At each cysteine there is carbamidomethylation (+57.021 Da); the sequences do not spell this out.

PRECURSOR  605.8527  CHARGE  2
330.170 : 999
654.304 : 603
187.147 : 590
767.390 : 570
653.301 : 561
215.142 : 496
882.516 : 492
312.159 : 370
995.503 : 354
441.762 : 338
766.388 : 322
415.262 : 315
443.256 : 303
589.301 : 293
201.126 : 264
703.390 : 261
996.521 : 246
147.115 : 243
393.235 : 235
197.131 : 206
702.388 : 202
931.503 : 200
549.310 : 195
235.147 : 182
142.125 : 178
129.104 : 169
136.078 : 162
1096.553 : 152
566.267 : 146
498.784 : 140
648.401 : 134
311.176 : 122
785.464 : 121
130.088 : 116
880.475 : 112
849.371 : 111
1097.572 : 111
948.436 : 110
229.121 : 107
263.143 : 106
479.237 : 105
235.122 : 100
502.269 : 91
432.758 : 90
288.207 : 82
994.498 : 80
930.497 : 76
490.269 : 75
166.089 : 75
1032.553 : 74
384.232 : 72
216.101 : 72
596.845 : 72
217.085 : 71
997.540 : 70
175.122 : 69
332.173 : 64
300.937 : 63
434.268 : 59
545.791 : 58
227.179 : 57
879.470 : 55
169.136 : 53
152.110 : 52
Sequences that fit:
- ITNPHTISSIK, probability 99%
Mods: none
Calculated mass: 1209.6717 Da
Precursor mass error: +15.8 ppm
Species: Brochothrix thermosphacta
Labelled peaks:
  129.104 y1-H2O
  130.088 y1-NH3
  147.115 y1
  187.147 a2
  197.131 b2-H2O
  215.142 b2
  311.176 b3-H2O
  312.159 b3-NH3
  384.232 y7-H2O++
  393.235 y7++
  432.758 y8-H2O++
  434.268 y4
  441.762 y8++
  490.269 y9-NH3++
  498.784 y9++
  549.310 y10++
  596.845 precursor-H2O++
  648.401 y6
  785.464 y7
  882.516 y8

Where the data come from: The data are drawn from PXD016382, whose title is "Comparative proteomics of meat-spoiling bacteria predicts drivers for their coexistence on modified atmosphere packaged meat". Conditions of this sample: material: bacterial cells; medium: meat simulation medium; time: exponential growth phase. The protease here was trypsin. The mass spectrometer used was Q Exactive HF-X, with HCD as the fragmentation method.